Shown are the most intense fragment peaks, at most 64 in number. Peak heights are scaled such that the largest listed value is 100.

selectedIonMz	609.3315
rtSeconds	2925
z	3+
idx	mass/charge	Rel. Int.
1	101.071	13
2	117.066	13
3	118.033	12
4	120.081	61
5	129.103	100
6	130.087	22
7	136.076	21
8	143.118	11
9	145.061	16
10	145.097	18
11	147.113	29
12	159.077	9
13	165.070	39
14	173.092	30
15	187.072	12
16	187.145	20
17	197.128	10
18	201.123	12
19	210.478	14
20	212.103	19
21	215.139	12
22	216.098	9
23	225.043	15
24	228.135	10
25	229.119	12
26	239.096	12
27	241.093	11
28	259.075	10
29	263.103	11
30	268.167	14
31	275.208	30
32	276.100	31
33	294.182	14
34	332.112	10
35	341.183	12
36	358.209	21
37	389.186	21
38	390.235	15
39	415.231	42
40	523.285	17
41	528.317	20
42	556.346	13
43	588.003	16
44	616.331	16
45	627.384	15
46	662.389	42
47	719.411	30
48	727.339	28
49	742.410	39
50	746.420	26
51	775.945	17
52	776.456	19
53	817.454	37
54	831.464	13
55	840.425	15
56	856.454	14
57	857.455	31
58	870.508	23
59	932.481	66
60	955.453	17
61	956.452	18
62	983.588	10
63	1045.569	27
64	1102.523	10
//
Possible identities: {"M(+15.99)QINPDKIKDVIGPGGK": "99%"}
Mods: oxidation on M1 | Formula: C79H136N22O25S | Precursor error: -2.2 ppm | Matched intensity: 42% | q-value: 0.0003 | Protein match: Polyribonucleotide nucleotidyltransferase (pnp, Q18BI4) | Protein positions: 560-576 | Precursor neutral mass: 1824.973 Da
Ions assigned:
- 101.071: immonium Q
- 129.103: y1-H2O
- 130.087: y1-NH3
- 147.113: y1
- 212.103: b2-CH4SO
- 259.075: b2-NH3
- 268.167: internal IGP
- 276.100: b2
- 341.183: y4-NH3
- 358.209: y4
- 389.186: b3
- 415.231: y5
- 528.317: y6
- 556.346: y11 2+
- 588.003: parent-CH4SO 3+
- 627.384: y7
- 662.389: y13 2+
- 719.411: y14 2+
- 742.410: y8
- 775.945: y15 2+
- 831.464: y16-NH3 2+
- 870.508: y9
- 983.588: y10

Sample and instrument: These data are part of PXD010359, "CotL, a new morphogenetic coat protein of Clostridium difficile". The sample is from Clostridioides difficile 630. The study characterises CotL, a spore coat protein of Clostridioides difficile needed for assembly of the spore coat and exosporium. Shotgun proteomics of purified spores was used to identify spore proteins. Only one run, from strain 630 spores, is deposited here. Sample conditions: strain: 630; material: spores; extract: total spore proteins, urea 8 M. Protease for the digest: trypsin. The fragmentation method was HCD, and the measurements were made on Q Exactive HF.